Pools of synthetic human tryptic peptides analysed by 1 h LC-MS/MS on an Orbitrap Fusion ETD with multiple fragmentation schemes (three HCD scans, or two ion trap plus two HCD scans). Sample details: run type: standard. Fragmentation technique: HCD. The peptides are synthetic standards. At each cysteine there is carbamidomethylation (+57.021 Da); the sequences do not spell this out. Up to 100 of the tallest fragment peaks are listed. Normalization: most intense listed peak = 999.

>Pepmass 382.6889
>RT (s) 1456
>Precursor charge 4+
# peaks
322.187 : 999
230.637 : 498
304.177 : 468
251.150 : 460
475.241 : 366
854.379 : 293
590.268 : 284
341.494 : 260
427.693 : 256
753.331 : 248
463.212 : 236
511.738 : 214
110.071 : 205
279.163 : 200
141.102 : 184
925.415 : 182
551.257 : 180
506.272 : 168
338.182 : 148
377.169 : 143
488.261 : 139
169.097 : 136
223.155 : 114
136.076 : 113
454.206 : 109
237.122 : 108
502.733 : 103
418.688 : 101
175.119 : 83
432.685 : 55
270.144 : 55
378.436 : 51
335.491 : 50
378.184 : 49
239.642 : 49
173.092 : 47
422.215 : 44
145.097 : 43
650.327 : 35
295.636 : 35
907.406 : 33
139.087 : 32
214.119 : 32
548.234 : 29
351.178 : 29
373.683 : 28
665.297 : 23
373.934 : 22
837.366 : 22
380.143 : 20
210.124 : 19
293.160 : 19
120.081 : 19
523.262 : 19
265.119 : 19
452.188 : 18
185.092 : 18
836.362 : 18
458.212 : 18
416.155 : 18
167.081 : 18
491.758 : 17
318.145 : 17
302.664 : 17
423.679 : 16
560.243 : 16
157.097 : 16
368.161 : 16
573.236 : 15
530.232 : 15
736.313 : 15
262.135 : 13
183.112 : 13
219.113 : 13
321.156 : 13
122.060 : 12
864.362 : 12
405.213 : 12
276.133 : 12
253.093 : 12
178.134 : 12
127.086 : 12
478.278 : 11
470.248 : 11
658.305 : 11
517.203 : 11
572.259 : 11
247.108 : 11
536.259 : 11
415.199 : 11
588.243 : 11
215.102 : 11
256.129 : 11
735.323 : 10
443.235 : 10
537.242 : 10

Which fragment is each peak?
175.12 [y1 +R], 338.18 [y2 +Y], 475.24 [y3 +H], 590.27 [y4 +D], 295.64 [y4^2], 753.33 [y5 +Y], 377.17 [y5^2], 854.38 [y6 +T], 427.69 [y6^2], 925.42 [y7 +A], 463.21 [y7^2], 511.74 [y8^2 +P], 341.49 [y8^3], 251.15 [b2 +HL], 322.19 [b3 +A], 210.12 [b4^2 +P], 506.27 [b5 +S], 321.16 [y2-NH3], 458.21 [y3-NH3], 572.26 [y4-H2O], 573.24 [y4-NH3], 735.32 [y5-H2O], 368.16 [y5-H2O^2], 836.36 [y6-H2O], 418.69 [y6-H2O^2], 907.41 [y7-H2O], 454.21 [y7-H2O^2], 502.73 [y8-H2O^2], 304.18 [b3-H2O], 488.26 [b5-H2O], 293.16 [b6-H2O^2], 223.16 [a2], 478.28 [a5], 378.18 [prec-H2O^4], 378.44 [prec-NH3^4], 141.10 [internal-AP-CO], 145.10 [internal-AT-CO], 157.10 [internal-PS-CO], 167.08 [internal-PS-H2O], 169.10 [internal-AP], 173.09 [internal-AT], 185.09 [internal-PS], 237.12 [internal-TY-CO], 247.11 [internal-TY-H2O], 253.09 [internal-DH], 256.13 [internal-APS], 265.12 [internal-TY], 270.14 [internal-PAT], 380.14 [internal-TYD], 416.16 [internal-YDH], 517.20 [internal-TYDH], 548.23 [internal-PATYD], 110.07 [imm H], 136.08 [imm Y]

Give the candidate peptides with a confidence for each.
{"HLAPSPATYDHYR": 0.99}

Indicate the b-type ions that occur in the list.
b2, b3, b4 and b5.

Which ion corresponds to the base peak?
The peak at m/z 322.187 comes from b3, that is, the first 3 residues (HLA), charge 1+.

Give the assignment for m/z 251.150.
m/z 251.150 is assigned as b2, that is, the first 2 residues (HL), charge 1+.

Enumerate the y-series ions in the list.
y1, y2, y3, y4, y5, y6, y7 and y8.